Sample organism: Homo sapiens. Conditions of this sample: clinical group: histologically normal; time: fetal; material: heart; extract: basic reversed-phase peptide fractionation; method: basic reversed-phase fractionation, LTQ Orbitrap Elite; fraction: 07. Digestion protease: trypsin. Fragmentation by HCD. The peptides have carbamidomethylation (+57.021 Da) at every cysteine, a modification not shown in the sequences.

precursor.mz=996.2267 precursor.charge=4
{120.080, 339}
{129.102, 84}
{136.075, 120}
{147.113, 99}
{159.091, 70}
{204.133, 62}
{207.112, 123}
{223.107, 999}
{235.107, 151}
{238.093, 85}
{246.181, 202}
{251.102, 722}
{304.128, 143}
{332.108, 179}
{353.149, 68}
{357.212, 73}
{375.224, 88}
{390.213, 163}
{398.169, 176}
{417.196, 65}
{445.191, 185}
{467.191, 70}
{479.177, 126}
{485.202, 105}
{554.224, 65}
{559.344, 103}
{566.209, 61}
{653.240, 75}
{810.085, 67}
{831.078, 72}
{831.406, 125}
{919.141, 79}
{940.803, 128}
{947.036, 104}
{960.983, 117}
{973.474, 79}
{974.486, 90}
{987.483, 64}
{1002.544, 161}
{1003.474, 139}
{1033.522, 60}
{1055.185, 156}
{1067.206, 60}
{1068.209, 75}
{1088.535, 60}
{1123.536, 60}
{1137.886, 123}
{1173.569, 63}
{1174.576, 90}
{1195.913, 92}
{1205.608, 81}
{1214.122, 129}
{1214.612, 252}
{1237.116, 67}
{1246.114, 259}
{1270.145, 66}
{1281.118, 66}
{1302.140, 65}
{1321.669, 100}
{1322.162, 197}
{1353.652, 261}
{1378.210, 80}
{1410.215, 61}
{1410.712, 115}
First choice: SYFSSFTDDIISQPM(+15.99)LKGEKSDEDKDKEGEALEVK (strong)
Calculated mass: 3980.8725 Da
Explained intensity: 61%
Source protein: Mitochondrial import receptor subunit TOM70 (TOMM70, O94826)
Precursor neutral mass: 3980.878 Da
Fragment matches: 120.08 is immonium F, 129.10 is y1-18, 136.08 is immonium Y, 147.11 is y1, 207.11 is internal-FS-28, 223.11 is a2, 235.11 is internal-FS, 246.18 is y2, 251.10 is b2, 332.11 is internal-TDD, 357.21 is y3-18, 375.22 is y3, 398.17 is b3, 445.19 is internal-TDDI, 467.19 is b4-18, 479.18 is internal-FTDD, 485.20 is b4, 554.22 is b5-18, 559.34 is y5, 831.08 is y22(3+), 831.41 is y22(3+) 13C, 1002.54 is y9, 1003.47 is y18(2+), 1088.54 is y29(3+), 1214.12 is y22-64(2+), 1237.12 is y22-18(2+), 1246.11 is y22(2+), 1353.65 is y24(2+)